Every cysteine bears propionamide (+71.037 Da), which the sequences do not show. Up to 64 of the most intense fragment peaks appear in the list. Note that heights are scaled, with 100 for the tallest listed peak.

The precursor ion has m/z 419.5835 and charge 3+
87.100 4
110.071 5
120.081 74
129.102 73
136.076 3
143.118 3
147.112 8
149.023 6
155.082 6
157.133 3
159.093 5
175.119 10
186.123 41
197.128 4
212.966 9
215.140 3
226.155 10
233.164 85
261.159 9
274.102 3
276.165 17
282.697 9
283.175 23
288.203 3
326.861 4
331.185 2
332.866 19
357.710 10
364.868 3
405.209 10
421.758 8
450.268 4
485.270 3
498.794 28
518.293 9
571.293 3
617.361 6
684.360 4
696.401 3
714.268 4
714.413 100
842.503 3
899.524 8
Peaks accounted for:
  175.119 y1 +R
  276.165 y2 +T
  405.209 y3 +E
  518.293 y4 +L
  617.361 y5 +V
  714.413 y6 +P
  357.710 y6^2+
  842.503 y7 +K
  421.758 y7^2+
  899.524 y8 +G
  450.268 y8^2+
  498.794 y9^2+ +P
  332.866 y9^3+
  261.159 b2 +FI
  696.401 y6-H2O
  233.164 a2
  155.082 int PG
  186.123 int GK
  197.128 int PV
  226.155 int KP
  283.175 int PGK
  120.081 imm F
Plausible peptides: {"FIPGKPVLETR": "99%"}
Modifications: none
Chemical formula: C59H97N15O15
Source protein: NFU1 iron-sulfur cluster scaffold homolog, mitochondrial (NFU1, Q2KJF3)
Protein positions: 73-83
Residues the ladder does not order: F1-I2

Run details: Sample from Bos taurus. Sample conditions: strain: German Holstein; material: kidney cortex and medulla; medium: total mixed ration, 15% crude protein. Enzymatic digestion was performed using trypsin. Instrument | Q Exactive HF.